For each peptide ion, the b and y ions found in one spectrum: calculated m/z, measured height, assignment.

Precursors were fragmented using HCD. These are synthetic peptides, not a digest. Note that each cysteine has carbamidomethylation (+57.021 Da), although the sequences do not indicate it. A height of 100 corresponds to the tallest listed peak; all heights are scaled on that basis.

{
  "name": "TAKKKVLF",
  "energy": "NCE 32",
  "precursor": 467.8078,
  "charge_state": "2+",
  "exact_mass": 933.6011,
  "mz": [166.086, 173.092, 279.170, 301.187, 328.726, 381.765, 385.268, 417.284, 429.282, 506.334, 557.377, 634.429, 656.445, 762.524, 769.529, 833.561],
  "intensity": [67, 31, 45, 5, 7, 52, 100, 48, 9, 16, 10, 46, 36, 43, 21, 7],
  "annotation": ["y1", "b2", "y2", "b3", "b6^2", "y6^2", "b7^2", "y7^2", "b4", "y4", "b5", "y5", "b6", "y6", "b7", "y7"]
}

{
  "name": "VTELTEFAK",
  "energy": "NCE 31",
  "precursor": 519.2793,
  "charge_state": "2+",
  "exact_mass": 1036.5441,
  "mz": [147.113, 201.123, 218.150, 330.166, 365.218, 469.745, 494.261, 595.309, 708.393, 938.483],
  "intensity": [46, 94, 17, 9, 34, 21, 24, 72, 98, 100],
  "annotation": ["y1", "b2", "y2", "b3", "y3", "y8^2", "y4", "y5", "y6", "y8"]
}

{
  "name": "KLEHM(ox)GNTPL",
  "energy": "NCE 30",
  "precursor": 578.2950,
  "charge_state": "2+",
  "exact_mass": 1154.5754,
  "mz": [132.102, 229.155, 242.186, 330.202, 371.229, 413.697, 464.221, 508.288, 512.748, 648.302, 655.323, 712.345, 785.361, 826.388, 914.404, 927.435, 1024.488, 1027.488],
  "intensity": [3, 100, 2, 6, 3, 4, 11, 6, 6, 1, 3, 1, 2, 6, 1, 23, 1, 2],
  "annotation": ["y1", "y2", "b2", "y3", "b3", "b7^2", "b8^2", "b4", "b9^2", "y6", "b5", "b6", "y7", "b7", "y8", "b8", "b9", "y9"]
}